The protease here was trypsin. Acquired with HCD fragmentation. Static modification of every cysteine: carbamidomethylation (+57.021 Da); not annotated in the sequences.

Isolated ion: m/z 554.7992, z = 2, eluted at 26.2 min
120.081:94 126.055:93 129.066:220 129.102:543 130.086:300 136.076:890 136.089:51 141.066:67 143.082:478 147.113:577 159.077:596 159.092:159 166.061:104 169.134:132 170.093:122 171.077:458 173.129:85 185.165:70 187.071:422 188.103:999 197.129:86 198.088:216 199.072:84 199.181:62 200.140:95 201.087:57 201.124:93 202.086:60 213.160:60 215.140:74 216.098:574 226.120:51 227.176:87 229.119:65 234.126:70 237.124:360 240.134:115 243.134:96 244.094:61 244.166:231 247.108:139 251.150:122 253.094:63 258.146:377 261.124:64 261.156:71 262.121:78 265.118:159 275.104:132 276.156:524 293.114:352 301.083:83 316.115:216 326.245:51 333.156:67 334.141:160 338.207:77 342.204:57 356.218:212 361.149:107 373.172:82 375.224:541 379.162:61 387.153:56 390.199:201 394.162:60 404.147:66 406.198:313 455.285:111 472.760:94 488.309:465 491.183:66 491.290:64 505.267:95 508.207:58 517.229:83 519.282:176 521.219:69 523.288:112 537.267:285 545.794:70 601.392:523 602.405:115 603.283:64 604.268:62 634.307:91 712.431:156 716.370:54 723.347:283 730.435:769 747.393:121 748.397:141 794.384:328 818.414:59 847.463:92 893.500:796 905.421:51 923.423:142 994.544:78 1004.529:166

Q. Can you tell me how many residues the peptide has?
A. Its length is 9 residues.

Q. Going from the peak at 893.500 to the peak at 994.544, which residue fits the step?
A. Taking the difference yields 101.044, in agreement with threonine (T), residue mass 101.048.

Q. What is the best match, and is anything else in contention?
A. NTYEILVEK
Conf.: 99%
Also possible: none

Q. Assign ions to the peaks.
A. 129.102 is y1-H2O+, 130.086 is y1-NH3+, 136.076 is Y immonium, 147.113 is y1+, 185.165 is int LV-CO, 188.103 is a2+, 198.088 is b2-H2O+, 199.072 is b2-NH3+, 199.181 is int IL-CO, 201.124 is int VE-CO, 213.160 is int LV, 215.140 is int EI-CO, 216.098 is b2+, 227.176 is int IL, 229.119 is int VE, 237.124 is int TY-CO, 243.134 is int EI, 247.108 is int TY-H2O, 258.146 is y2-H2O+, 265.118 is int TY, 275.104 is int YE-H2O, 276.156 is y2+, 293.114 is int YE, 326.245 is int ILV, 338.207 is int EIL-H2O, 342.204 is int LVE, 356.218 is int EIL, 361.149 is b3-H2O+, 375.224 is y3+, 379.162 is b3+, 394.162 is int TYE, 406.198 is int YEI, 455.285 is int EILV, 488.309 is y4+, 491.183 is b4-NH3+, 508.207 is b4+, 519.282 is int YEIL, 545.794 is prec-H2O++, 601.392 is y5+, 603.283 is b5-H2O+, 604.268 is b5-NH3+, 712.431 is y6-H2O+, 716.370 is b6-H2O+, 730.435 is y6+, 893.500 is y7+, 994.544 is y8+